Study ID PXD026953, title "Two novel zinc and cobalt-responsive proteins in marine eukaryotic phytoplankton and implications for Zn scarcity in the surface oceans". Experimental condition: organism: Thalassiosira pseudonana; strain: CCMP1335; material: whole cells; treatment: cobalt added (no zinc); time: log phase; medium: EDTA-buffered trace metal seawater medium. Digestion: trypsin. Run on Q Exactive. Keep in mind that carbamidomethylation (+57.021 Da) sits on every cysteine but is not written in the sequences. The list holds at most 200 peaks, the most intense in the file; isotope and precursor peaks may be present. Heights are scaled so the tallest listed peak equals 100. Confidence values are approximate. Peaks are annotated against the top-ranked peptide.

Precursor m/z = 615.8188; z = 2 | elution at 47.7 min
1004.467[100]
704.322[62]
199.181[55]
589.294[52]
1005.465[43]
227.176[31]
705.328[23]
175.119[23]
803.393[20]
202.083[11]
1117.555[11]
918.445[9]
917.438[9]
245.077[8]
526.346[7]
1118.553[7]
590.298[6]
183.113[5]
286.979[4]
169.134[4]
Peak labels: 175.119 -> y1 +R; 589.294 -> y5; 704.322 -> y6 +D; 803.393 -> y7 +V; 917.438 -> y8 +N; 1004.467 -> y9 +S; 1117.555 -> y10 +L; 227.176 -> b2 +IL; 199.181 -> a2; 202.083 -> internal-SN; 590.298 -> y5 13C; 705.328 -> y6 13C; 918.445 -> y8 13C; 1005.465 -> y9 13C; 1118.553 -> y10 13C
Shortlist:
- ILSNVDGEVER [0.99]
Chemical formula: C51H87N15O20
Calculated mass: 1229.6252 Da
Error: -1.7 ppm
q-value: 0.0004
From protein: Metalloprotease (ftsH, B8BVM2)
Precursor neutral mass: 1229.623 Da
Order not fixed by the main ion series: G7-E10